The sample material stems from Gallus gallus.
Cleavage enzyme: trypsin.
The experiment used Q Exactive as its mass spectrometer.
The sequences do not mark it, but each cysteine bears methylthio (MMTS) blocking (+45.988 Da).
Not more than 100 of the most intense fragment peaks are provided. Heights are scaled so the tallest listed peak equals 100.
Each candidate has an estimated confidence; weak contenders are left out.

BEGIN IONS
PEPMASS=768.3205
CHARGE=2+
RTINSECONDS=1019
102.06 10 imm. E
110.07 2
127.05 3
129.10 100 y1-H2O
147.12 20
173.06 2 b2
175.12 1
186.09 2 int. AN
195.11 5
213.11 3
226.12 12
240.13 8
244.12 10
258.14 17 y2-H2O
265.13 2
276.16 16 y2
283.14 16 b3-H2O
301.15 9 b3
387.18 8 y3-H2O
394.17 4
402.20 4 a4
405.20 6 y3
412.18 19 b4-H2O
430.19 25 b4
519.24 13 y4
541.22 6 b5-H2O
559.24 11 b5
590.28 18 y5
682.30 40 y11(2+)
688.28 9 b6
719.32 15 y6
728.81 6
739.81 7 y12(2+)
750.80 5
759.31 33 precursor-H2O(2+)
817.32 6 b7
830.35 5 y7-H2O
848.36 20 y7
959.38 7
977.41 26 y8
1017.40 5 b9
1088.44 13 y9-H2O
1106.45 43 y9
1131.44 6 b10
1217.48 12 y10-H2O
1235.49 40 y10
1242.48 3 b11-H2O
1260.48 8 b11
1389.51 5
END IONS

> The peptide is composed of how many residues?
A total of 13 residues.

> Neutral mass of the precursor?
1534.626 Da, the result of (m/z minus 1.00728) times 2.

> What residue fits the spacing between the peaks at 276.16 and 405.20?
The step is 129.04; glutamate (E) has residue mass 129.04 and matches it.

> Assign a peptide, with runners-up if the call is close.
GDKEEEEEANEEK
Assignment confidence: very high, 99%
Close rivals: none close

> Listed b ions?
b2, b3, b4, b5, b6, b7, b9, b10 and b11.

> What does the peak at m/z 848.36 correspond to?
m/z 848.36 corresponds to y7, i.e. the last 7 residues (EEANEEK), charge 1+.

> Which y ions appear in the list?
y2, y3, y4, y5, y6, y7, y8, y9, y10, y11 and y12.

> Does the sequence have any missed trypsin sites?
1, on the C-terminal side of K3.